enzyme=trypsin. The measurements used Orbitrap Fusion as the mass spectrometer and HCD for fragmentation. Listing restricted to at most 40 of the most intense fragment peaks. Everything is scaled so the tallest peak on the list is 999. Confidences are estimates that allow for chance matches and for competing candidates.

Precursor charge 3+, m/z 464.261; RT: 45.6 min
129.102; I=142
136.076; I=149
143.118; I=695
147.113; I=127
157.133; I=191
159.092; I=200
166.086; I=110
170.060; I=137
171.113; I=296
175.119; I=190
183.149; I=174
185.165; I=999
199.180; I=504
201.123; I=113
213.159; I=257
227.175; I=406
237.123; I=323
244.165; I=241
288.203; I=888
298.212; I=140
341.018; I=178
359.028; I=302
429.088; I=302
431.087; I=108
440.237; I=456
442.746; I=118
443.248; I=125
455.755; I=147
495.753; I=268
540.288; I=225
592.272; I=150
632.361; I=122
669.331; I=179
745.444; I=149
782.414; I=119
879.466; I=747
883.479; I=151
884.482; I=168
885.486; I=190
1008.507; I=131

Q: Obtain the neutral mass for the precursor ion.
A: Computed: 1389.761 Da. Method: (m/z − 1.00728) × 3.

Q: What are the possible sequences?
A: VLGIEPLEHDIR (0.99)

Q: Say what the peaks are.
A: 143.118 int(LG-CO) | 171.113 int(LG) | 175.119 y1 | 185.165 a2 | 213.159 b2 | 288.203 y2 | 440.237 y7²⁺ | 495.753 y8-H2O²⁺ | 540.288 y4 | 592.272 int(PLEHD) | 669.331 y5 | 782.414 y6 | 879.466 y7 | 1008.507 y8